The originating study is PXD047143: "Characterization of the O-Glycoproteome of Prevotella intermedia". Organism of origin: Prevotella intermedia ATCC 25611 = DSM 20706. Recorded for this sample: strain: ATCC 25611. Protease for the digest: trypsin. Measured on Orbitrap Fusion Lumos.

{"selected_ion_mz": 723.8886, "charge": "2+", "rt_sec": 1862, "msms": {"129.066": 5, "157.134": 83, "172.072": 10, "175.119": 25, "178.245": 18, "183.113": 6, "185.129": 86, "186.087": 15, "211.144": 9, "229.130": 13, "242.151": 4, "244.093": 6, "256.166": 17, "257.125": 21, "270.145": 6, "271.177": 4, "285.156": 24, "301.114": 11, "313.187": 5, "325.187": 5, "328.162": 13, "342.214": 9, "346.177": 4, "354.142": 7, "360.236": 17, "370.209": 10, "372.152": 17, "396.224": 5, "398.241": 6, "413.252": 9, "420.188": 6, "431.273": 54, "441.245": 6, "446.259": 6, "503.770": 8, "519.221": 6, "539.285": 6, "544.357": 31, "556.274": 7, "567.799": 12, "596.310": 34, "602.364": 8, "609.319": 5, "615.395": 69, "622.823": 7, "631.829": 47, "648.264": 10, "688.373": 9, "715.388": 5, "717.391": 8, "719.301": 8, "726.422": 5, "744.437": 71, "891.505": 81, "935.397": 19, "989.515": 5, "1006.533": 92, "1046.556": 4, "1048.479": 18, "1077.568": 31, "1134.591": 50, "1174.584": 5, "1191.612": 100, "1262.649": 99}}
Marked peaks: y_1 +R at 175.119 | y_2 +K(cam) at 360.236 | y_3 +A at 431.273 | y_4 +I at 544.357 | y_5 +A at 615.395 | y_6 +E at 744.437 | y_7 +F at 891.505 | y_7^2 at 446.259 | y_8 +D at 1006.533 | y_8^2 at 503.770 | y_9 +A at 1077.568 | y_9^2 at 539.285 | y_10 +G at 1134.591 | y_10^2 at 567.799 | y_11 +G at 1191.612 | y_11^2 at 596.310 | y_12 +A at 1262.649 | y_12^2 at 631.829 | y_13^2 +L at 688.373 | b_2 +AL at 185.129 | b_3 +A at 256.166 | b_4 +G at 313.187 | b_5 +G at 370.209 | b_6 +A at 441.245 | b_7 +D at 556.274 | y_6-18 at 726.422 | y_8-17 at 989.515 | y_11-17 at 1174.584 | y_12-18^2 at 622.823 | a_2 at 157.134 | a_5 at 342.214 | a_6 at 413.252 | AG internal at 129.066 | AGG internal at 186.087 | LAG internal at 242.151 | GAD internal at 244.093 | AGGA internal at 257.125 | GGAD internal at 301.114
Sequence: ALAGGADFEAIAK(cam)R
Estimated confidence: fairly confident
Chemical formula: C63H103N19O20
Bonds covered: 13 of 13
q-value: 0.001
Precursor neutral mass: 1445.763 Da
Residues the ladder does not order: none